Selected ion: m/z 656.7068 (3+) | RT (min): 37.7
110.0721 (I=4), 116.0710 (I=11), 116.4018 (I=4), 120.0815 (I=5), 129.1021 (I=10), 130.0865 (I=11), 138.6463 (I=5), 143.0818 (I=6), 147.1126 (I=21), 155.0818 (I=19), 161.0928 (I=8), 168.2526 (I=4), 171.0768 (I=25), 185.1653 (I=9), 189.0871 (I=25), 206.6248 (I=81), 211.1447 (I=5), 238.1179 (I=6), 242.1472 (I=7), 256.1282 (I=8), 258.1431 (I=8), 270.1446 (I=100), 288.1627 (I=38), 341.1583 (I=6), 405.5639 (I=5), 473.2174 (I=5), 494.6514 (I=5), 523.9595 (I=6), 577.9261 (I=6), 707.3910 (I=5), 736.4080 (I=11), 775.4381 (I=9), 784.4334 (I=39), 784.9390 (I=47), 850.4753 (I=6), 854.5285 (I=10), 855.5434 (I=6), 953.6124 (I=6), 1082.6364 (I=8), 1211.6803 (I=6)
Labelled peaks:
- y1, 147.1126
- y7, 854.5285
- y8, 953.6124
- y9, 1082.6364
- y10, 1211.6803
- y12^2, 707.3910
- y14^2, 784.4334
- b2, 189.0871
- y1-18, 129.1021
- y1-17, 130.0865
- y2-18, 258.1431
- y14-18^2, 775.4381
- b2-18, 171.0768
- b3-18, 270.1446
- a2, 161.0928
- int PG, 155.0818
- int LP, 211.1447
- int PGT-18, 238.1179
- int PGT, 256.1282
- y14^2 iso1, 784.9390
Interpretation: STVLPGTTEEVVRPILEK - 0.90
Explained intensity: 62%
Cleavages seen: 8 of 17
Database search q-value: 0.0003
Protein match: UDP-glucose 6-dehydrogenase (PFDSM3638_06755, A0A5C0XW10)
Protein's organism: Pyrococcus furiosus

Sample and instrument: The biological source of the sample is Pyrococcus furiosus. The sample: strain: HisOnly; material: His-tag affinity eluate from cell lysate; genotype: plasmid expressing 6xHis-tag only; treatment: pulldown bait: His-tag only (control); time: 12 hours growth; medium: half-strength SME with yeast extract, peptone, pyruvate; setting: 95 °C, anaerobic. Digested with trypsin. MS instrument: Q Exactive HF.